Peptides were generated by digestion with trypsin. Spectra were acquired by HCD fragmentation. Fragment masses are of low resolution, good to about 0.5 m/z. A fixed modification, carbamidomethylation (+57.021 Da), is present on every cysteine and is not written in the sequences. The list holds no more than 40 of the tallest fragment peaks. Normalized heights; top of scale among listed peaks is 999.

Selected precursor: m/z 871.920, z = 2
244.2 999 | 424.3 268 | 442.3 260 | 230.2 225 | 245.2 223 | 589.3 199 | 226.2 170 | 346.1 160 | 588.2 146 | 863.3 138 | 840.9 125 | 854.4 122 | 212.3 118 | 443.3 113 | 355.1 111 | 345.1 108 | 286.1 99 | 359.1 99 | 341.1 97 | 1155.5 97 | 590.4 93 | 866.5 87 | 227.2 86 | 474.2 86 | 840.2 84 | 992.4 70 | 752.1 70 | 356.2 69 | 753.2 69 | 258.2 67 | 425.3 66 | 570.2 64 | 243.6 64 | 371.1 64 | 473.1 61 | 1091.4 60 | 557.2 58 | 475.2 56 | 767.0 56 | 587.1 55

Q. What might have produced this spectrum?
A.
1. TKEDM[Oxidation]QELYFPTPK (99%)

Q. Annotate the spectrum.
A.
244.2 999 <y2+> | 424.3 268 <y4-H2O+ or y7-H2O++> | 442.3 260 <y4+> | 230.2 225 <b2+> | 245.2 223 <?> | 589.3 199 <y5+> | 226.2 170 <y2-H2O+> | 346.1 160 <?> | 588.2 146 <?> | 863.3 138 <?> | 840.9 125 <?> | 854.4 122 <?> | 212.3 118 <?> | 443.3 113 <?> | 355.1 111 <?> | 345.1 108 <y3+> | 286.1 99 <?> | 359.1 99 <b3+> | 341.1 97 <b3-H2O+> | 1155.5 97 <?> | 590.4 93 <y5+ isotope> | 866.5 87 <?> | 227.2 86 <?> | 474.2 86 <b4+> | 840.2 84 <?> | 992.4 70 <?> | 752.1 70 <?> | 356.2 69 <?> | 753.2 69 <?> | 258.2 67 <?> | 425.3 66 <?> | 570.2 64 <?> | 243.6 64 <?> | 371.1 64 <?> | 473.1 61 <?> | 1091.4 60 <?> | 557.2 58 <?> | 475.2 56 <?> | 767.0 56 <?> | 587.1 55 <?>

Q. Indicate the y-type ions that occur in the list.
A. y2, y3, y4 and y5.

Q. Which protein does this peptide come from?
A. H2HPP isomerase (bacB, P39639), residues 3 to 16.

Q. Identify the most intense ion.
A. m/z 244.2, ion y2+, the last 2 residues (PK), charge 1+.